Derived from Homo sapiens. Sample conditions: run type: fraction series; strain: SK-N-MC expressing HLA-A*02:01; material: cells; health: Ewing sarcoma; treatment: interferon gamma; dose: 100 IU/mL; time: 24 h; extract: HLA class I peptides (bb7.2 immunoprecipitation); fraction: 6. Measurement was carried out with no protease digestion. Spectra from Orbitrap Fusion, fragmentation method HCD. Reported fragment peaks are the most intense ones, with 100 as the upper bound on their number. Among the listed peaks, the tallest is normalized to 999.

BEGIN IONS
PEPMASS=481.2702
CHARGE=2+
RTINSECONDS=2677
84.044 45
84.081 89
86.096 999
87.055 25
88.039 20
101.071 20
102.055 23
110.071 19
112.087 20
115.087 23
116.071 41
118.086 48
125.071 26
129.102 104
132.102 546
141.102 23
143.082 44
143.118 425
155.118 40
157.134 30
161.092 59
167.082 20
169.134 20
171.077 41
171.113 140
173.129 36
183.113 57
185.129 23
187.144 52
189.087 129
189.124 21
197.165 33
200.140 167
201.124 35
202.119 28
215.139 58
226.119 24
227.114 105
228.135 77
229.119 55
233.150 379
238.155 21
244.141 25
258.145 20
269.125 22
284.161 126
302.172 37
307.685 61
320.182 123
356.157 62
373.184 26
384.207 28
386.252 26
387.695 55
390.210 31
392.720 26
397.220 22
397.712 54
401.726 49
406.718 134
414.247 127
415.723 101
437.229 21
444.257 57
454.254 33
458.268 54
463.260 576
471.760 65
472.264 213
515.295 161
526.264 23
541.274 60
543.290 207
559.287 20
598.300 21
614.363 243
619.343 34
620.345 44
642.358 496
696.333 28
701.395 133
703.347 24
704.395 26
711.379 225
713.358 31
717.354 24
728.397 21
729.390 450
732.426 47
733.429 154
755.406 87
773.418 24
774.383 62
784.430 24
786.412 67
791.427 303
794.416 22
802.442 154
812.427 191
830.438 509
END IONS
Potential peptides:
  GLSREVSTL	very high
Modifications: none | Calculated monoisotopic mass: 960.5240 Da | Explained intensity: 69% | Bond coverage: 7 of 8 | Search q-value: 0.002 | Organism: Homo sapiens | Neutral mass: 960.526 Da | Order not shown by the fragments: G1-L2
Ions assigned: 84.04 = E-H2O immonium | 86.10 = L/I immonium | 102.06 = E immonium | 112.09 = R-NH3 immonium | 132.10 = y1+ | 143.12 = a2+ | 161.09 = internal-ST-CO | 171.08 = internal-ST-H2O | 171.11 = b2+ | 173.13 = internal-LS-CO | 183.11 = internal-LS-H2O | 189.09 = internal-ST | 201.12 = internal-LS | 215.14 = y2-H2O+ | 229.12 = internal-EV | 233.15 = y2+ | 244.14 = internal-SR | 258.15 = b3+ | 302.17 = y3-H2O+ | 320.18 = y3+ | 373.18 = internal-SRE | 386.25 = a4+ | 397.22 = b4-NH3+ | 406.72 = b8-H2O++ | 414.25 = b4+ | 415.72 = b8++ | 472.26 = parent-H2O++ | 515.30 = a5+ | 526.26 = b5-NH3+ | 543.29 = b5+ | 614.36 = a6+ | 642.36 = b6+ | 701.40 = a7+ | 704.40 = y6+ | 711.38 = b7-H2O+ | 729.39 = b7+ | 773.42 = y7-H2O+ | 791.43 = y7+ | 802.44 = a8+ | 812.43 = b8-H2O+ | 830.44 = b8+